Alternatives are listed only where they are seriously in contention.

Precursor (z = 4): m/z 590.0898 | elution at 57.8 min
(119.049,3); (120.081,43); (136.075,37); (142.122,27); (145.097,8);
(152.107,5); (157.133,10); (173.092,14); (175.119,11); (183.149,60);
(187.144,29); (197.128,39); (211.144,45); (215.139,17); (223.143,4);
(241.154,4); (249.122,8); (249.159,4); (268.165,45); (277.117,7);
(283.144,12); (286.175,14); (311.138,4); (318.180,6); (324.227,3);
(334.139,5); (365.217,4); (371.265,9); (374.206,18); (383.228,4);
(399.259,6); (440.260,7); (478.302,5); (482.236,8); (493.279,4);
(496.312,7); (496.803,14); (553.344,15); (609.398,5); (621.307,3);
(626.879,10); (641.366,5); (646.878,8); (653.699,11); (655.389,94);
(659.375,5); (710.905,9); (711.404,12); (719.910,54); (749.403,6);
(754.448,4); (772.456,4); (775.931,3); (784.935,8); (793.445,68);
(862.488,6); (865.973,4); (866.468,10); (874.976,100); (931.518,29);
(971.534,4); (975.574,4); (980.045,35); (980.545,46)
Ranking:
  ITALPLYFEGFLLIKRSGYR (confidence 0.99)
Modified residues: none
Calculated monoisotopic mass: 2356.3307 Da
Mass error: -0.3 ppm
Protein: Signal-transducing adaptor protein 1 (STAP1, Q9ULZ2)
Protein positions: 21-40
Species: Homo sapiens
Order not fixed by the main ion series: I1-T2, I14-R16, S17-Y19
Ion assignments: 120.081 is F immonium | 136.075 is Y immonium | 145.097 is int(TA-CO) | 173.092 is int(TA) | 175.119 is y1 | 183.149 is int(LP-CO) | 187.144 is a2 | 197.128 is b2-H2O | 211.144 is int(LP) | 215.139 is b2 | 249.122 is int(FE-CO) | 268.165 is b3-H2O | 277.117 is int(FE) | 283.144 is int(YF-CO) | 286.175 is b3 | 311.138 is int(YF) | 318.180 is int(GFL) | 324.227 is int(LPL) | 334.139 is int(FEG) | 371.265 is a4 | 374.206 is int(PLY) | 383.228 is int(TALP) | 399.259 is b4 | 440.260 is y7^2+ | 478.302 is b5-H2O | 482.236 is y4 | 496.312 is b5 | 496.803 is y8^2+ | 553.344 is y9^2+ | 609.398 is b6 | 621.307 is y5-NH3 | 626.879 is y10^2+ | 646.878 is y11-NH3^2+ | 653.699 is y16^3+ | 655.389 is y11^2+ | 710.905 is y12-H2O^2+ | 711.404 is y12-NH3^2+ | 719.910 is y12^2+ | 749.403 is y6-NH3 | 754.448 is b7-H2O | 772.456 is b7 | 784.935 is y13-NH3^2+ | 793.445 is y13^2+ | 862.488 is y7-NH3 | 865.973 is y14-H2O^2+ | 866.468 is y14-NH3^2+ | 874.976 is y14^2+ | 931.518 is y15^2+ | 971.534 is y16-NH3^2+ | 975.574 is y8-NH3 | 980.045 is y16^2+ | 980.545 is y16^2+ isotope

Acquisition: Sample species: Homo sapiens. Cleavage enzyme: trypsin. For these spectra the fragmentation method was HCD.